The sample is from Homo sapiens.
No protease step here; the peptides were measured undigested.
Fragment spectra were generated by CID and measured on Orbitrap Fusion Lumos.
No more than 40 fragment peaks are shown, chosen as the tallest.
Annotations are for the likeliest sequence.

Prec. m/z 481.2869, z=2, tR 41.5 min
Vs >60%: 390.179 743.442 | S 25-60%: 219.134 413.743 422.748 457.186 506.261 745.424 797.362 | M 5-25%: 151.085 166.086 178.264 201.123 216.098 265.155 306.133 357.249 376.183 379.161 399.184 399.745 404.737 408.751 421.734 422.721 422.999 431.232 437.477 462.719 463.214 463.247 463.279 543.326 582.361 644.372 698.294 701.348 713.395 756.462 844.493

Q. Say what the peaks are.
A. b7 (743.442), b8-H2O^2 (413.743), y2 (219.134), b8^2 (422.748), b8 (844.493), b6 (644.372), b5 (543.326), b2 (201.123)

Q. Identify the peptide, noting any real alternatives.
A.
1. ISRSVTVTV	strong, 85%
2. RVSVTTVTV	very weak, 15%
More than one sequence is compatible with the scan.
Probable second peptide in the scan: HTAM[Oxidation]PGSVF, 2+, precursor 481.72. Ions: y1 (166.086), y2 (265.155), b4 (457.186), y5 (506.261), b7 (698.294), b8 (797.362)